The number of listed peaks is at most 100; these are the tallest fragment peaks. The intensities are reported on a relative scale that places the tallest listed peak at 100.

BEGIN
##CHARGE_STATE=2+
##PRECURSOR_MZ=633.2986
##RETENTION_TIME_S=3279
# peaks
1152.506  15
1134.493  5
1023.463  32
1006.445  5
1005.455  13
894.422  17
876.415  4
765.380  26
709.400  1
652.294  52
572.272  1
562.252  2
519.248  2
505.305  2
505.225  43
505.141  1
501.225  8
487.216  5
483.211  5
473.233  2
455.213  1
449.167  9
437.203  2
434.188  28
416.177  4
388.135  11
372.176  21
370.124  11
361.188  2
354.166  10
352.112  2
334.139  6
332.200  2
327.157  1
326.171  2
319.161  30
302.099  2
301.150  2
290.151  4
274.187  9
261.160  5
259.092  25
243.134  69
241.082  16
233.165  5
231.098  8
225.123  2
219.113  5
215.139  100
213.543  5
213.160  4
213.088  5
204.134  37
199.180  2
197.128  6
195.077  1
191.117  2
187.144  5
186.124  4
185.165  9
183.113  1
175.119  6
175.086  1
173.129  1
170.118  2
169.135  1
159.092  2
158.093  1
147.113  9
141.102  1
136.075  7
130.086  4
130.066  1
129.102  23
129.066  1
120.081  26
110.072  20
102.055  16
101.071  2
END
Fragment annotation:
ion	m/z
immonium E	102.055
immonium F	120.081
y1-H2O+	129.102
y1-NH3+	130.086
y1+	147.113
y2-H2O+	186.124
internal FA-CO	191.117
y2+	204.134
a2+	215.139
internal FA	219.113
b2-H2O+	225.123
internal EE-CO	231.098
internal LF-CO	233.165
internal EE-H2O	241.082
b2+	243.134
internal EE	259.092
internal LF	261.160
y3-H2O+	301.150
internal ADD	302.099
y3+	319.161
internal FAD	334.139
b3-H2O+	354.166
internal EEE-H2O	370.124
b3+	372.176
internal EEE	388.135
y4-H2O+	416.177
y4+	434.188
internal FADD	449.167
b4-H2O+	483.211
y5-H2O+	487.216
y5+	505.225
internal EELF	519.248
y6+	652.294
y7+	765.380
y8-H2O+	876.415
y8+	894.422
y9-H2O+	1005.455
y9-NH3+	1006.445
y9+	1023.463
y10-H2O+	1134.493
y10+	1152.506
Proposed sequence: IEEELFADDGK (confidence 99%)
PTMs: none | Theoretical neutral mass: 1264.5823 Da | Precursor error: +0.3 ppm | Backbone bonds with an ion: 10 of 10 | Order not shown by the fragments: none

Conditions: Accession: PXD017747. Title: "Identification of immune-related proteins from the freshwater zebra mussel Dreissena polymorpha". This sample is of Dreissena polymorpha origin. The digesting enzyme was trypsin. Source instrument: Q Exactive HF.